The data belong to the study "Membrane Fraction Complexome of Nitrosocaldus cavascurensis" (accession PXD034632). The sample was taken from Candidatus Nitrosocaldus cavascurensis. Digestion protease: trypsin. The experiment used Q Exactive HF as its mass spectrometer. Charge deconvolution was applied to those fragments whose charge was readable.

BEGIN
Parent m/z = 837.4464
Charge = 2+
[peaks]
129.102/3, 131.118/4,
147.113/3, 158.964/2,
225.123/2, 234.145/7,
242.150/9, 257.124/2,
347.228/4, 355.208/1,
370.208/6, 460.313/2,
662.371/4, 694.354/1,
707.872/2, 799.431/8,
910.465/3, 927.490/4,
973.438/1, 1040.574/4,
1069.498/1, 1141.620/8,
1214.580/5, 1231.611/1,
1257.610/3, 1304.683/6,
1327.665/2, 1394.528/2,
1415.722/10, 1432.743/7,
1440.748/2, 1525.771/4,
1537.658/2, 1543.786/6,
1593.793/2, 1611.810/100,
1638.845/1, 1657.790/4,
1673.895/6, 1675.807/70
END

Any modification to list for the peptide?
None to report.

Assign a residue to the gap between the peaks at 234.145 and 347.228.
The residue matching the gap of 113.083 is leucine or isoleucine (L/I), residue mass 113.084.

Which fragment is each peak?
  147.11 y1
  234.15 y2
  347.23 y3
  460.31 y4
  662.37 y6
  799.43 y7
  927.49 y8
  1040.57 y9
  1141.62 y10
  1304.68 y11
  1432.74 y12
  242.15 b2
  370.21 b3
  1214.58 b10
  1327.67 b11
  1440.75 b12
  129.10 y1-H2O
  910.47 y8-NH3
  1415.72 y12-NH3
  707.87 y12-H2O++
  1543.79 y13-NH3
  225.12 b2-NH3
  1673.90 prec

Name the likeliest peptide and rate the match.
IQQYTLQHSDILSK
Estimated confidence: very high, 99%

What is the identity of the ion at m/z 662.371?
m/z 662.371 is identified as y6, representing the last 6 residues (SDILSK), charge 1+.

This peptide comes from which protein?
Uncharacterized protein (NCAV_0122, A0A2K5ANV6), residues 359 to 372.

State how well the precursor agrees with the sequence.
The m/z calculates to 837.4465, so the error is -0.1 ppm.

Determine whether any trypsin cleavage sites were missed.
There are none.